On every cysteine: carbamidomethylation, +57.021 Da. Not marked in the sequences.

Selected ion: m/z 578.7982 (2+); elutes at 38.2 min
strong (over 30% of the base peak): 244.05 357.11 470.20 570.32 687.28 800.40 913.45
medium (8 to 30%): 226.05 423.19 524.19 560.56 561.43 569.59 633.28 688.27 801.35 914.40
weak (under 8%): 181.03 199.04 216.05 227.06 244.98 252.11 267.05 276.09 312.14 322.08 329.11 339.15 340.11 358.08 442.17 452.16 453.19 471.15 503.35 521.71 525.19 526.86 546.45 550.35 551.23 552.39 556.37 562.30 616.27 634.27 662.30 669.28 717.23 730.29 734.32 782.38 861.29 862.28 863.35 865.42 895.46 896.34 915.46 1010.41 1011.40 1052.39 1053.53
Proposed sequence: NELLYTFEK
P(correct): 0.99
Chemical formula: C54H81N11O17
Calculated mass: 1155.5812 Da
Error: +0.6 ppm
Bond coverage: 8 of 8
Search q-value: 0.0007
Precursor neutral mass: 1155.582 Da
Cleavage: one end was not made by the enzyme
Order not fixed by the main ion series: none
Ions assigned:
- 216.05: a2
- 226.05: b2-H2O
- 244.05: b2
- 276.09: y2
- 329.11: a3
- 339.15: b3-H2O
- 340.11: b3-NH3
- 357.11: b3
- 358.08: b3 13C
- 423.19: y3
- 452.16: b4-H2O
- 453.19: b4-NH3
- 470.20: b4
- 471.15: b4 13C
- 521.71: y8 2+
- 524.19: y4
- 525.19: y4 13C
- 569.59: parent-H2O 2+
- 616.27: b5-NH3
- 633.28: b5
- 634.27: b5 13C
- 669.28: y5-H2O
- 687.28: y5
- 688.27: y5 13C
- 734.32: b6
- 800.40: y6
- 801.35: y6 13C
- 895.46: y7-H2O
- 896.34: y7-NH3
- 913.45: y7
- 914.40: y7 13C
- 1010.41: b8
- 1011.40: b8 13C

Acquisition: Recorded for this sample: run type: standard; material: synthetic tryptic peptide pool. Acquired on Orbitrap Fusion ETD with CID. Fragments were measured at unit resolution, so match them within 0.5 m/z. The sample consists of synthetic peptides.